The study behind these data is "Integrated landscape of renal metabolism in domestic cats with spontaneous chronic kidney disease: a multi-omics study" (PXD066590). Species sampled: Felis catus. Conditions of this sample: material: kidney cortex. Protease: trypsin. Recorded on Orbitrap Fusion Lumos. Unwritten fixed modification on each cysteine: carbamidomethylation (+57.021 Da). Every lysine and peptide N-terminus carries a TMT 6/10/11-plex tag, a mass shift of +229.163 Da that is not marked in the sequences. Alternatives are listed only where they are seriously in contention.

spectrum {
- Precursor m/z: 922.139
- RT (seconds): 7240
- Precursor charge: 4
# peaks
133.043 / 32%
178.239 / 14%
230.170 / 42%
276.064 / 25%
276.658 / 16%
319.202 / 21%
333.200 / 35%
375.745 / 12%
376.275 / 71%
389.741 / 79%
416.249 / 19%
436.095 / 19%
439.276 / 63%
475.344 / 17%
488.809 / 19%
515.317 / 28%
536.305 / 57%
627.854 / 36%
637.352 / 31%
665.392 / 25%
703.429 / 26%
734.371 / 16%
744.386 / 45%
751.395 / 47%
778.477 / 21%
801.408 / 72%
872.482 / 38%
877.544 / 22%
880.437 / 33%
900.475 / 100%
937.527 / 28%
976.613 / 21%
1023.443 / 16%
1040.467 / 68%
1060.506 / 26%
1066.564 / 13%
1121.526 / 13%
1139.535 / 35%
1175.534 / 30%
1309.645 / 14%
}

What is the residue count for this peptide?
Residue count: 27.

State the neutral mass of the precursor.
Computed: 3684.527 Da. Method: (m/z − 1.00728) × 4.

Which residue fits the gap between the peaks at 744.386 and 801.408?
The separation is 57.022, consistent with glycine (G) at residue mass 57.021.

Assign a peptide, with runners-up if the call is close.
WVNDGVCDCCDGTDEYNSGIVCENTCK
Confidence: almost certain
Alternative assignments: none

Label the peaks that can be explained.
{"y1": 376.275, "y2": 536.305, "y3": 637.352, "y4": 751.395, "y5": 880.437, "y6": 1040.467, "y7": 1139.535, "y9": 1309.645, "b1": 416.249, "b2": 515.317, "b4": 744.386, "b5": 801.408, "b6": 900.475, "b7": 1060.506, "b8": 1175.534, "y4-NH3": 734.371, "y6-NH3": 1023.443, "y7-H2O": 1121.526, "a6": 872.482, "internal CD": 276.064, "internal CDC": 436.095, "C(cam) immonium": 133.043, "whole tag": 230.170}
Probably mixed in: GAHGIIVVYDVTDQESFNNVK/3 at m/z 921.83, with y2 475.344, b5 665.392, y4 703.429, b6 778.477, b7 877.544, y6 937.527, b8 976.613, y7 1066.564